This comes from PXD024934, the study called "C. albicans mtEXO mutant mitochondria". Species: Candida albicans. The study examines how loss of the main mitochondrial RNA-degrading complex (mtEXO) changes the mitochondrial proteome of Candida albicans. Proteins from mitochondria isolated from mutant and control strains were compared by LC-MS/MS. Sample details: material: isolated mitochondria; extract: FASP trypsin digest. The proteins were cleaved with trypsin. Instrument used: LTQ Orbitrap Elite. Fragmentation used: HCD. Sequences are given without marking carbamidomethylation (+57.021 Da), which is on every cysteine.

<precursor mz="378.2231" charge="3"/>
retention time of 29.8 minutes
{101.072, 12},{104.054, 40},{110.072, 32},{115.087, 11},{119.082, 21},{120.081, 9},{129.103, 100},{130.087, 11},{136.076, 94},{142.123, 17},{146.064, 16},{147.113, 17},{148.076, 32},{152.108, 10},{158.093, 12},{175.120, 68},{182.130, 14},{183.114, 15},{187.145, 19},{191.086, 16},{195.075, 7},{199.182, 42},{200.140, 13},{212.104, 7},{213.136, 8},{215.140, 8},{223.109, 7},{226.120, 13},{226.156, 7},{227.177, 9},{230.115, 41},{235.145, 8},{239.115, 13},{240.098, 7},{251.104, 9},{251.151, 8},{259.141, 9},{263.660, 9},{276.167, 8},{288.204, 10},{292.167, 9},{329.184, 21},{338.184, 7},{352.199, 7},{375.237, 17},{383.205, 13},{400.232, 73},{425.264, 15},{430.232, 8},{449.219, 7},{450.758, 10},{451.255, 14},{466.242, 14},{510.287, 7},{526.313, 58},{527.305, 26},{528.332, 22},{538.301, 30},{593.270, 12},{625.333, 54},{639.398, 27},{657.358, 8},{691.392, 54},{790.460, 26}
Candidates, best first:
- LTQVYKPQR (0.99)
Modifications: none
Chemical formula: C51H85N15O14
Precursor mass error: +6.5 ppm
Matched intensity: 33%
From protein: Mitochondrial 37S ribosomal protein MRP4 (CAALFM_C603730CA, A0A1D8PQ89)
Location: 217-225
Organism: Candida albicans
Observed mass: 1131.647 Da
Order not shown by the fragments: P7-Q8
Identified fragments:
101.07 immonium Q
136.08 immonium Y
158.09 y1-17
175.12 y1
187.15 a2
215.14 b2
329.18 internal TQV
383.21 y3-17
400.23 y3
451.26 y7-17^2
510.29 y8^2
528.33 y4
691.39 y5
790.46 y6